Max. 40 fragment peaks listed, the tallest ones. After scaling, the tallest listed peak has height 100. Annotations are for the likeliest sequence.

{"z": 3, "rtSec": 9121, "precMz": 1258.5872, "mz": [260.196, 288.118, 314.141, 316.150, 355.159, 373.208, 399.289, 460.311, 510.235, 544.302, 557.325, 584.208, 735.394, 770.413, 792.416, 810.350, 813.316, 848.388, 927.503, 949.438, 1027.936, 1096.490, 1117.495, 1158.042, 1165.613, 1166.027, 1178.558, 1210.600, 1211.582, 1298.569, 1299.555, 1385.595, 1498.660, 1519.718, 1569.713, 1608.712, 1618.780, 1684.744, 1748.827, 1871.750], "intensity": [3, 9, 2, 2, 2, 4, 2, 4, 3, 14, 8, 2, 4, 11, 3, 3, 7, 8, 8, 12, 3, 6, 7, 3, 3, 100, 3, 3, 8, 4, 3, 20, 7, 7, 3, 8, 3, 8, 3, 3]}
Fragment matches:
  1385.595 y14
  544.302 y6
  949.438 y10
  288.118 b3
  848.388 y9
  1684.744 y17
  1498.660 y15
  1096.490 y11
  1298.569 y13
  1569.713 y16
  316.150 int. DSL
Top hit: TEGITGPPPDSLKPMGPDDAIDALSSDFTC[Carbamidomethyl]GSPTAAGK (confidence 90%)
Modified residues: carbamidomethylation on C30 | Calculated monoisotopic mass: 3772.7448 Da | Cleavages seen: 10 of 37 | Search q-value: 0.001 | Measured neutral mass: 3772.740 Da | Order not fixed by the main ion series: T1-G3, I4-I21, S26-D27, C30-S32, P33-K38

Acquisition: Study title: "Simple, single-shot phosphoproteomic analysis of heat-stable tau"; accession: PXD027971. Species listed for the study: Macaca mulatta and Rattus norvegicus. The study develops an antibody-free, single-shot LC-MS/MS method to profile phosphorylation across the whole heat-stable tau protein, first in young versus aged rat frontal cortex and then in rhesus macaque prefrontal cortex. Macaques of different ages, young (<18 years) and aged (>18 years), including an aged animal with known low tau phosphorylation, were analysed. Each sample was run as total lysate and after TiO2 phosphopeptide enrichment, using either DTT or TCEP reduction. Recorded for this sample: material: dorsolateral prefrontal cortex; time: 15.5 years of age; age group: young; extract: heat-stable fraction, total lysate (unenriched). The proteins were cleaved with trypsin. Mass spectrometer: Q Exactive.